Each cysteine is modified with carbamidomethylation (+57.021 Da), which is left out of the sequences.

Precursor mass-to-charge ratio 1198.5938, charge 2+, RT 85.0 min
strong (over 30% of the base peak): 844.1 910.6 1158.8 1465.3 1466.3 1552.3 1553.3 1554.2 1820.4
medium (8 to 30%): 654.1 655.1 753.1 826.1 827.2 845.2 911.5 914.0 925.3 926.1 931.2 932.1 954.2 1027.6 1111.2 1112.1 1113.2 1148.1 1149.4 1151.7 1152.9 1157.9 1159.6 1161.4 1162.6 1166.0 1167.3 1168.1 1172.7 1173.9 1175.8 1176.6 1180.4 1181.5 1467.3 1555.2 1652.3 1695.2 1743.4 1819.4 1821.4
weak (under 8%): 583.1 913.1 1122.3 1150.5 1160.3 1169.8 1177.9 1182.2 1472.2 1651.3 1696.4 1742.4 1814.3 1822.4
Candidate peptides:
1. GVADFSPAVSPSGIWTAVASYGEK - almost certain
Modifications: none | Calculated mass: 2395.1696 Da | Explained intensity: 37% | Bond coverage: 11 of 23 | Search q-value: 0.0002 | Order not fixed by the main ion series: V2-D4, F5-S6, P7-A8, P11-I14, T16-A17, S20-K24
Peak identities: 583.1 -> y5; 654.1 -> y6; 655.1 -> y6 isotope; 753.1 -> y7; 826.1 -> b9-H2O or y16²⁺; 844.1 -> b9; 845.2 -> b9 isotope; 910.6 -> y18²⁺; 913.1 -> b10-H2O; 925.3 -> y9; 931.2 -> b10; 932.1 -> b10 isotope; 1027.6 -> y20²⁺; 1111.2 -> y10; 1112.1 -> y10 isotope; 1169.8 -> y23²⁺; 1465.3 -> y14; 1466.3 -> y14 isotope; 1552.3 -> y15; 1651.3 -> y16

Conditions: Cleaved with trypsin. The fragmentation method was CID. Low-resolution MS/MS; allow 0.5 m/z on fragment masses.